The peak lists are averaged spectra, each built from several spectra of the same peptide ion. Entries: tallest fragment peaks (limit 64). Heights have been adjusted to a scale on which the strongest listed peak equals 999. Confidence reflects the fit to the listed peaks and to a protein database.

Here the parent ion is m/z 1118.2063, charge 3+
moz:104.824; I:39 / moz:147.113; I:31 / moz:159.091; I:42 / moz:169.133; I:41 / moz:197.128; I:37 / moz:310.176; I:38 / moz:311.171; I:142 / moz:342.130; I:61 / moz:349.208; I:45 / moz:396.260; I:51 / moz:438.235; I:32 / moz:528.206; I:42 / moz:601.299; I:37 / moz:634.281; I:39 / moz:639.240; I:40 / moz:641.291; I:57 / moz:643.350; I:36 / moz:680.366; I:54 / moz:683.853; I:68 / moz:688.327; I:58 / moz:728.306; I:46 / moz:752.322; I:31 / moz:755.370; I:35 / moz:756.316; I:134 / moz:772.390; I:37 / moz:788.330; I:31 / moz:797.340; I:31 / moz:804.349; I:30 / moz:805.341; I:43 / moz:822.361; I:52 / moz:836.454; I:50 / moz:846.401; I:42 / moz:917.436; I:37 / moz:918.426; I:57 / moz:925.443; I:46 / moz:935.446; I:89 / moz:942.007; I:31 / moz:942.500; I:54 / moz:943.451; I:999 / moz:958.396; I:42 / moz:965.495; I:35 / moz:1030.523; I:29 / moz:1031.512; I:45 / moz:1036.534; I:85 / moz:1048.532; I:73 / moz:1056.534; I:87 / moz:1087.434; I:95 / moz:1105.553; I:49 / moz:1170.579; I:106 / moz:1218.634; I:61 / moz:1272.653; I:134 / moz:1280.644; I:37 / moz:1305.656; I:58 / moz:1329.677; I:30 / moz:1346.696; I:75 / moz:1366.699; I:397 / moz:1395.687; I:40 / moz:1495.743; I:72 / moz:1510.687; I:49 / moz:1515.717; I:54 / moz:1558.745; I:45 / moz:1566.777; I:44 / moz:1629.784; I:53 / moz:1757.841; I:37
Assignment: SNSALLGLQPEDWLDM[+15.9949]AEPVNIPGTSYQYK [likely] / SNSALLGLQPEDW[+15.9949]LDMAEPVNIPGTSYQYK [unlikely]
The fragments leave the site open.
Protein: 4-alpha-glucanotransferase (malQ, P15977); Location: 628-657
Identified fragments for the first candidate: 147.113 -> y1+ | 310.176 -> y2+ | 438.235 -> y3+ | 601.299 -> y4+ | 688.327 -> y5+ | 846.401 -> y7+ | 943.451 -> y8+ | 1056.534 -> y9+ | 1170.579 -> y10+ | 1366.699 -> y12+ | 683.853 -> y12++ | 1495.743 -> y13+ | 1566.777 -> y14+ | 925.443 -> y8-H2O+ | 169.133 -> internal-PV-CO | 197.128 -> internal-PV | 311.171 -> internal-PVN | 342.130 -> internal-PED | 528.206 -> internal-PEDW | 634.281 -> internal-PGTSYQ | 641.291 -> internal-PEDWL | 756.316 -> internal-PEDWLD | 159.091 -> imm(W)

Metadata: The sample derives from Escherichia coli. Fragmentation technique: HCD.